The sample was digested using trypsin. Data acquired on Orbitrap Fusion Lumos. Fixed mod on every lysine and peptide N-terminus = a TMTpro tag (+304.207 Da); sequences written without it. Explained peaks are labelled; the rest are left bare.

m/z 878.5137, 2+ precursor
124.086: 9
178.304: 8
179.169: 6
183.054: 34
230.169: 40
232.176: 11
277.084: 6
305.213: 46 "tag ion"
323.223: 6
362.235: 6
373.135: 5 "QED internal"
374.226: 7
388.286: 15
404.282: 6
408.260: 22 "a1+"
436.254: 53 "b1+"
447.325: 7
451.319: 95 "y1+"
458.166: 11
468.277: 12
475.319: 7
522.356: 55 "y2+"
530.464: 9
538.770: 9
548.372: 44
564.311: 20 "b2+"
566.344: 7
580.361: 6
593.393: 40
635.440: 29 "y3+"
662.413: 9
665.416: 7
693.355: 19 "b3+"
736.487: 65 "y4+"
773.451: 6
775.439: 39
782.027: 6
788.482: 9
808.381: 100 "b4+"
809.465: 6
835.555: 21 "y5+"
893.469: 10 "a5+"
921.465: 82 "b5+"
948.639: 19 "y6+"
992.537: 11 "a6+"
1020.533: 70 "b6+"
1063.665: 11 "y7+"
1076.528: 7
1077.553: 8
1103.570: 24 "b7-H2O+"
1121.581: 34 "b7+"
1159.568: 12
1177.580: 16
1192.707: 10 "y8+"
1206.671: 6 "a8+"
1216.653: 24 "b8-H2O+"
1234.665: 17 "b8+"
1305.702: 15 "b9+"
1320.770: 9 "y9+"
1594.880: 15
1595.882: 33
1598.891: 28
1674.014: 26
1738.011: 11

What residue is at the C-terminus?
K (lysine).

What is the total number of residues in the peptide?
10 residues.

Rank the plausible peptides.
MQEDLVTLAK
Confidence in the match: 99%

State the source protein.
Voltage-dependent calcium channel subunit alpha-2/delta-1 (Cacna2d1, O08532), residues 40 to 49.

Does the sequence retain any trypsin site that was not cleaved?
Missed sites: 0.

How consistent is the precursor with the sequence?
We calculate m/z 878.5122, so the error is +1.8 ppm.

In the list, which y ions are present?
y1, y2, y3, y4, y5, y6, y7, y8 and y9.